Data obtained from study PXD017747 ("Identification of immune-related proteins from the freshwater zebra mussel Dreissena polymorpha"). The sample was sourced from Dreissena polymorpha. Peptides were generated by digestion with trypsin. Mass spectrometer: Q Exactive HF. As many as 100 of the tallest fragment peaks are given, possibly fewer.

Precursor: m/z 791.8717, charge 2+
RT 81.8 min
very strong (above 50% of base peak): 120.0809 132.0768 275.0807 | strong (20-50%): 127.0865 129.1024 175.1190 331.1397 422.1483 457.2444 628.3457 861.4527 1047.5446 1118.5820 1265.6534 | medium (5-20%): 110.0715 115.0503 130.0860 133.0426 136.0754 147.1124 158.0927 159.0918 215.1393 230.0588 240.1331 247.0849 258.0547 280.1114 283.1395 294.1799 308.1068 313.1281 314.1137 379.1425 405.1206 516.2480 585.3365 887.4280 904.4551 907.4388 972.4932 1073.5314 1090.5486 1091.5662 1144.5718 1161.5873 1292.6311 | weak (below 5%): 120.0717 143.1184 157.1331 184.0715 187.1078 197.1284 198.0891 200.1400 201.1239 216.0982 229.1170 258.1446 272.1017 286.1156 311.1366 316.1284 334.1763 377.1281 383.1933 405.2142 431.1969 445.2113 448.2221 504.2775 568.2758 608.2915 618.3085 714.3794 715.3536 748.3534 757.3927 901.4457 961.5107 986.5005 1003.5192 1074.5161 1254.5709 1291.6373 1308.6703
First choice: NC(cam)FASVFEK(carb)YFK
ID confidence: probable, 85%
Also possible: none
Modified residues: carbamidomethylation on C2 and carbamylation on K9
Calculated monoisotopic mass: 1581.7286 Da
Mass error: +0.2 ppm
Explained intensity: 54%
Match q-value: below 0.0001
Protein's organism: Dreissena polymorpha
Measured neutral mass: 1581.729 Da
Order not fixed by the main ion series: N1-C2
Matched peaks: 120.08 imm F, 129.10 y1-H2O, 130.09 y1-NH3, 133.04 imm C(cam), 136.08 imm Y, 147.11 y1, 187.11 int(SV), 240.13 int(ASV-H2O), 247.08 a2, 258.05 b2-NH3, 258.14 int(ASV), 275.08 b2, 280.11 int(C(cam)F-CO), 294.18 y2, 308.11 int(C(cam)F), 311.14 int(YF), 334.18 int(SVF), 379.14 int(C(cam)FA), 405.12 b3-NH3, 405.21 int(FASV), 422.15 b3, 457.24 y3, 628.35 y4, 757.39 y5, 887.43 y6-NH3, 904.46 y6, 986.50 y7-NH3, 1003.52 y7, 1073.53 y8-NH3, 1090.55 y8, 1144.57 y9-NH3, 1161.59 y9, 1291.64 y10-NH3, 1292.63 y10-NH3 13C, 1308.67 y10